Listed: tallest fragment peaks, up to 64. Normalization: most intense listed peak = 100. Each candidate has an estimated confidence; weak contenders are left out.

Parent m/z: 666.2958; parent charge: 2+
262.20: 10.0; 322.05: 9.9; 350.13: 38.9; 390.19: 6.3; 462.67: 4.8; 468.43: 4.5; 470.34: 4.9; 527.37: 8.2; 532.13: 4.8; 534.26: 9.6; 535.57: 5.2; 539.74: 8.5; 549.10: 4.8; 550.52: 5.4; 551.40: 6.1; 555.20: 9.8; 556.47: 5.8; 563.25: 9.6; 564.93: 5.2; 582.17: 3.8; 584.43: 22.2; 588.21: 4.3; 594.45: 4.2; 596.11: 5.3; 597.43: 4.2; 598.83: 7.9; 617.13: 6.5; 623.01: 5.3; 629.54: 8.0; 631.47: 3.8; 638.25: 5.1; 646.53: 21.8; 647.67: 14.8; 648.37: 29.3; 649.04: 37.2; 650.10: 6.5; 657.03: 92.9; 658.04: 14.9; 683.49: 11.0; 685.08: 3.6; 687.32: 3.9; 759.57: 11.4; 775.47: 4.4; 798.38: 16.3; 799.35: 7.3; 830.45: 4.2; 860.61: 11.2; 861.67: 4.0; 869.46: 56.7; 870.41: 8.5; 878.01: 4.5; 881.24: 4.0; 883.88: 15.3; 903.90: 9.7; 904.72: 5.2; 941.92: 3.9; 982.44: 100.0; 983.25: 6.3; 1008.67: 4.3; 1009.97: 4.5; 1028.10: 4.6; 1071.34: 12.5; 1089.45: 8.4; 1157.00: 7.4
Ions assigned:
| m/z | ion |
|---|---|
| 322.05 | a(2) |
| 350.13 | b(2) |
| 534.26 | b(4) |
| 596.11 | y(4) |
| 649.04 | b(5) |
| 650.10 | b(5) isotope |
| 657.03 | precursor-18^2 |
| 683.49 | y(5) |
| 798.38 | y(6) |
| 799.35 | y(6) isotope |
| 869.46 | y(7) |
| 870.41 | y(7) isotope |
| 881.24 | b(7)-18 |
| 982.44 | y(8) |
| 983.25 | y(8) isotope |
Potential peptides:
#1 YWIADSYEER (0.99)
Formula: C61H82N14O20
Backbone bonds with an ion: 5 of 9
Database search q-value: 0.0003
Order not fixed by the main ion series: Y1-W2, Y7-R10

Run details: Sample: Oryza sativa. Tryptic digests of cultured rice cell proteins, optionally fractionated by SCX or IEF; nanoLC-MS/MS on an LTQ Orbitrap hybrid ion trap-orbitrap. Conditions of this sample: material: undifferentiated cultured cells; extract: tryptic digest; fraction: IEF fraction 1. Protein cleavage by trypsin. Spectrometer: LTQ Orbitrap. MS2 resolution: low (0.5 m/z tolerance).